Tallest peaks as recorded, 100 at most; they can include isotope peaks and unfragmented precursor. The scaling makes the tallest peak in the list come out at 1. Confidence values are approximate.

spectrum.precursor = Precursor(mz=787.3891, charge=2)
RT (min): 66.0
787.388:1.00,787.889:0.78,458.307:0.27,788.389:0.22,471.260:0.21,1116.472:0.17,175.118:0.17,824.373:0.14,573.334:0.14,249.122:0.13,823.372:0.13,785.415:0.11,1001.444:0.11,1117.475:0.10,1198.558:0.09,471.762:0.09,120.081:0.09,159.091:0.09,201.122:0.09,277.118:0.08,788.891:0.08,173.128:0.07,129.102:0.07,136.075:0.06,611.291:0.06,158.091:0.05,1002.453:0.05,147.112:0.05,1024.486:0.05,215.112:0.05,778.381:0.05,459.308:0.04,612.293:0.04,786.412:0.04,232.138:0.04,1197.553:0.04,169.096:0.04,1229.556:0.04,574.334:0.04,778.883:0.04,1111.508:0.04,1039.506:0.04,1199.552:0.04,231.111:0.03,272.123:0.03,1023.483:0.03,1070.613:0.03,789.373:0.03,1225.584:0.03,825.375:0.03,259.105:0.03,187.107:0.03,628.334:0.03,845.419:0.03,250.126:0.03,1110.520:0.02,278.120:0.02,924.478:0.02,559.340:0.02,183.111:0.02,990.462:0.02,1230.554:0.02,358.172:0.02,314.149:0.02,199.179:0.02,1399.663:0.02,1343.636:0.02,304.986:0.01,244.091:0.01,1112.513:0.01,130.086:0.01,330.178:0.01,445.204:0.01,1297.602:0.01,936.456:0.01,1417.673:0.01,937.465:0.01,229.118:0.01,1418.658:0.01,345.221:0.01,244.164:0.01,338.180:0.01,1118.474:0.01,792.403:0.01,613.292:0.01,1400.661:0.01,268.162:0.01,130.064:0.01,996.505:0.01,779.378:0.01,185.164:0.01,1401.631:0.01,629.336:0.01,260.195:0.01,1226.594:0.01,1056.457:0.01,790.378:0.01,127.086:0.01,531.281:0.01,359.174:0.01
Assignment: LSMWDRPDDLIGR
Assignment confidence: confident, 99%
PTMs: none | Chemical formula: C68H108N20O21S | Calculated mass: 1572.7719 Da | Matched intensity: 70% | Bonds covered: 8 of 12 | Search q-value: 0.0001 | Protein match: Transcription elongation regulator 1 (Tcerg1, Q8CGF7) | Location: 555-567 | Neutral mass: 1572.764 Da | Order not fixed by the main ion series: L1-S2, M3-D5, P7-D8
Peak identities:
- prec++, 787.388
- prec++ 13C, 787.889
- y4, 458.307
- prec++ 13C2, 788.389
- y8++, 471.260
- b9, 1116.472
- y1, 175.118
- y5, 573.334
- y7, 785.415
- b8, 1001.444
- b9 13C, 1117.475
- y8++ 13C, 471.762
- imm(W), 159.091
- b2, 201.122
- prec++ 13C3, 788.891
- a2, 173.128
- y1-NH3, 158.091
- b8 13C, 1002.453
- y2-NH3, 215.112
- prec-H2O++, 778.381
- y4 13C, 459.308
- y7 13C, 786.412
- y2, 232.138
- b10, 1229.556
- y5 13C, 574.334
- prec-H2O++ 13C, 778.883
- y9-NH3, 1039.506
- b6, 789.373
- y10-NH3, 1225.584
- y8-NH3, 924.478
- b2-H2O, 183.111
- b10 13C, 1230.554
- b3-H2O, 314.149
- b12, 1399.663
- int. DL, 229.118
- y3, 345.221
- b9 13C2, 1118.474
- b12 13C, 1400.661
- prec-H2O++ 13C2, 779.378
- y10-NH3 13C, 1226.594
- b6 13C, 790.378

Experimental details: The analysed material came from Mus musculus. Sample conditions: material: male germ cells; fraction: fraction 2. The enzyme used for digestion was trypsin. Acquisition: HCD on Q Exactive HF.